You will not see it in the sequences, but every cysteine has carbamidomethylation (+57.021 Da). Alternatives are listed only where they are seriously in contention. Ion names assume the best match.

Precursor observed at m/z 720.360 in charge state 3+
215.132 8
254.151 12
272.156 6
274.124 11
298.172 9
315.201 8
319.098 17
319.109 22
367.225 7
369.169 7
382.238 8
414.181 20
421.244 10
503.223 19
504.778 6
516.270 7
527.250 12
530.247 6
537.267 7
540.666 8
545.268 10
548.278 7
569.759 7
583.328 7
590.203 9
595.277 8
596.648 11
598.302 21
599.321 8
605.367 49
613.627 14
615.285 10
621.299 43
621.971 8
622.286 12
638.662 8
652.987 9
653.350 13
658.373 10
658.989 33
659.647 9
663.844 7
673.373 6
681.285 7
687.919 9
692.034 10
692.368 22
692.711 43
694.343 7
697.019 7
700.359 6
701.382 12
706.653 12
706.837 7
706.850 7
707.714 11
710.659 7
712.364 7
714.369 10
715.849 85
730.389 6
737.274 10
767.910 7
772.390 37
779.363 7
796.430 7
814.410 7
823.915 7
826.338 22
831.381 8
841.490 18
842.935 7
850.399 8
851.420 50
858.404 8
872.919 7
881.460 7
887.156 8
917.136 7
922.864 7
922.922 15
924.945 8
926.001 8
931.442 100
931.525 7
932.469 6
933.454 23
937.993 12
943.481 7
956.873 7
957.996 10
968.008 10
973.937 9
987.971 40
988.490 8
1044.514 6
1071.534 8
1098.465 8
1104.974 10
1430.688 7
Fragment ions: 605.367 y5+, 841.490 y7+ +HV, 421.244 y7++, 1071.534 y9+ +DD, 1430.688 y12+ +PFD, 715.849 y12++, 772.390 y13++ +L, 851.420 y15++ +GT, 931.442 y16++ +C, 621.299 y16+++, 987.971 y17++ +L, 658.989 y17+++, 1044.514 y18++ +L, 933.454 b17++, 706.850 y12-H2O++, 814.410 y14-NH3++, 922.922 y16-NH3++, 598.302 b6-H2O+, 714.369 precursor-H2O+++, 298.172 int VPT, 590.203 int PFDDD
Top hit: ALLCGTLPFDDDHVPTLFK
Confidence: secure
Modified residues: only the fixed ones; Formula: C99H151N23O29S; Calculated monoisotopic mass: 2158.0769 Da; Share of listed intensity explained: 44%; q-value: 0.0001; From protein: 5'-AMP-activated protein kinase catalytic subunit alpha-1 (PRKAA1, Q13131); Location: 217-235; Species: Homo sapiens; Order not fixed by the main ion series: G5-T6, P8-D10, H13-V14, P15-L17, F18-K19

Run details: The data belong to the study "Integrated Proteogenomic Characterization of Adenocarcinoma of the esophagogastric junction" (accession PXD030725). The sample was prepared from Homo sapiens. Recorded for this sample: material: esophagogastric junction tissue. The proteins underwent trypsin digestion. Instrument of acquisition: autoflex.